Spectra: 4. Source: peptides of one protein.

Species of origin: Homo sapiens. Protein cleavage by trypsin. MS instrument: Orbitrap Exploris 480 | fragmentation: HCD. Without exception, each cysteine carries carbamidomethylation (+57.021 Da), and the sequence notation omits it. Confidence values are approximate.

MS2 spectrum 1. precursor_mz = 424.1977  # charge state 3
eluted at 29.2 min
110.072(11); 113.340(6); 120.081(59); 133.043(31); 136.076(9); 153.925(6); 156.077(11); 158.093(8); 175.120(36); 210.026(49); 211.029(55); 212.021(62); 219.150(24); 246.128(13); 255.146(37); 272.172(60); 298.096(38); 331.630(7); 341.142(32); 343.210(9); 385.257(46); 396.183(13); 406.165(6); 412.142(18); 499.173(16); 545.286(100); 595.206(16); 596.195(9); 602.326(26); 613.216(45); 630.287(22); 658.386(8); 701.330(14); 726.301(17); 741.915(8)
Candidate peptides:
1. CHNSNICIPR (very strong)
Ion assignments: 545.286 y4; 272.172 y2; 385.257 y3; 613.216 b5; 298.096 b2; 255.146 y2-NH3; 175.120 y1; 133.043 a1; 412.142 b3; 726.301 b6; 595.206 b5-H2O; 499.173 b4; 110.072 immonium H; 596.195 b5-NH3; 158.093 y1-NH3

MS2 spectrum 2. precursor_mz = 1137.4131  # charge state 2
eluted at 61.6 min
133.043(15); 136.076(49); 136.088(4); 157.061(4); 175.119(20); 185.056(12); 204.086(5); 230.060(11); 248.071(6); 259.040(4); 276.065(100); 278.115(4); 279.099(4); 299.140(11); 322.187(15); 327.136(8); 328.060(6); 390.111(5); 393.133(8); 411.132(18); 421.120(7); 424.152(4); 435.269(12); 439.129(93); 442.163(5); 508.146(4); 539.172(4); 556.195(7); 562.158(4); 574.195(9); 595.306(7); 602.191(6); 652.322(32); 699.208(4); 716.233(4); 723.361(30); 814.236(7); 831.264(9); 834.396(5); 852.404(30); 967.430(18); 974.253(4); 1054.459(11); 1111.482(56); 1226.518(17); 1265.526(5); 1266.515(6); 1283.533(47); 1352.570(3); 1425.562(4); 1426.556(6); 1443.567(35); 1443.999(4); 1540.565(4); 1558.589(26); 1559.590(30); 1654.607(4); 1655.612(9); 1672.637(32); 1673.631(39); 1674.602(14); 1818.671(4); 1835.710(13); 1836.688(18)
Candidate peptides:
1. CDYYNDCGDGSDEAGCLFR (very strong)
Ion assignments: 276.065 b2; 439.129 b3; 1111.482 y10; 136.076 immonium Y; 1283.533 y12; 1673.631 y15 13C; 1443.567 y13; 1672.637 y15; 652.322 y5; 723.361 y6; 1559.590 y14 13C; 852.404 y7; 1558.589 y14; 175.119 y1; 411.132 a3; 967.430 y8; 1226.518 y11; 322.187 y2; 133.043 a1; 1835.710 y16; 435.269 y3; 299.140 YY-CO internal; 1054.459 y9; 1655.612 y15-NH3; 831.264 b6; 574.195 a4; 327.136 YY internal; 595.306 y4; 814.236 b6-NH3; 421.120 b3-H2O; 1266.515 y12-NH3; 248.071 a2; 602.191 b4; 1426.556 y13-H2O 13C; 834.396 y7-H2O; 1265.526 y12-H2O; 390.111 NDC internal; 442.163 DYY internal; 716.233 b5; 1818.671 y16-NH3; 699.208 b5-NH3; 279.099 DY internal; 1540.565 y14-H2O; 974.253 b7-NH3; 1654.607 y15-H2O; 1425.562 y13-H2O; 278.115 YN internal

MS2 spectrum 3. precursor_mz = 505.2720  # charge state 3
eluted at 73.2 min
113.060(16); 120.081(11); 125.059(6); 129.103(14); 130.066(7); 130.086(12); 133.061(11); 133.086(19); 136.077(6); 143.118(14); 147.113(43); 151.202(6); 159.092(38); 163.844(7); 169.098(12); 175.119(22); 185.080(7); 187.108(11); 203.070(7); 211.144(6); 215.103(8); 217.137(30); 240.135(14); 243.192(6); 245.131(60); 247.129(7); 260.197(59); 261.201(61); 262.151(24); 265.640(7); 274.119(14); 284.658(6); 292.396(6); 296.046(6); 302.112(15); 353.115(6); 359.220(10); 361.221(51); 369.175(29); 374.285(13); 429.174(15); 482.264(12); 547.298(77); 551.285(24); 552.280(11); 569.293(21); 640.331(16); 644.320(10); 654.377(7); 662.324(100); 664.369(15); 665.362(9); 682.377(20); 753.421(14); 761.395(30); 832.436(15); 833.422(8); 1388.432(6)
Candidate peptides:
1. LPAAESLAVDWVSR (very strong)
Ion assignments: 662.324 y5; 547.298 y4; 361.221 y3; 159.092 immonium W; 761.395 y6; 369.175 PAAE internal; 262.151 y2; 551.285 b6-H2O; 175.119 y1; 569.293 b6; 682.377 b7; 302.112 DW internal; 664.369 b7-H2O; 832.436 y7; 753.421 b8; 240.135 PAA internal; 274.119 DW-CO internal; 169.098 PA internal; 482.264 b5; 187.108 VS internal; 644.320 y5-H2O; 215.103 VD internal; 265.640 y4-NH3(2+); 211.144 b2

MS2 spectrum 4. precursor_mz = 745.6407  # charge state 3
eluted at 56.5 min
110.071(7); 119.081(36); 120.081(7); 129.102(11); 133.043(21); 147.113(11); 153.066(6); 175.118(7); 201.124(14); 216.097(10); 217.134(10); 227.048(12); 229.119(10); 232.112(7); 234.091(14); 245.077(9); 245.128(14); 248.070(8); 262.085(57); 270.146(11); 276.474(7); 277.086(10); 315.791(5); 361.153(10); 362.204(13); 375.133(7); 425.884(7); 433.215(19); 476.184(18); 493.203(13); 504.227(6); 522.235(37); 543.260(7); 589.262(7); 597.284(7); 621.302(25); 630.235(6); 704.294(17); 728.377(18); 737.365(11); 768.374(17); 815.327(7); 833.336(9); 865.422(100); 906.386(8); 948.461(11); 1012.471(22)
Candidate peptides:
1. TCVDIDECTEM(ox)PFVCSQK (very strong)
Ion assignments: 865.422 y7; 262.085 b2; 522.235 y4; 621.302 y5; 1012.471 y8; 133.043 immonium C(cam); 433.215 y7(2+); 476.184 b4; 704.294 b6; 768.374 y6; 234.091 a2; 245.128 PF internal; 201.124 DI-CO internal; 362.204 y3; 948.461 y8-CH4SO; 129.102 y1-H2O; 147.113 y1; 216.097 SQ internal; 217.134 PF-CO internal; 361.153 b3; 229.119 DI internal; 277.086 EM(ox) internal; 833.336 b7; 245.077 DE internal; 248.070 CS internal; 589.262 b5; 375.133 CVD internal; 120.081 immonium F; 815.327 b7-H2O; 504.227 y4-H2O

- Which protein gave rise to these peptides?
  Low-density lipoprotein receptor-related protein 2 (LRP2, P98164).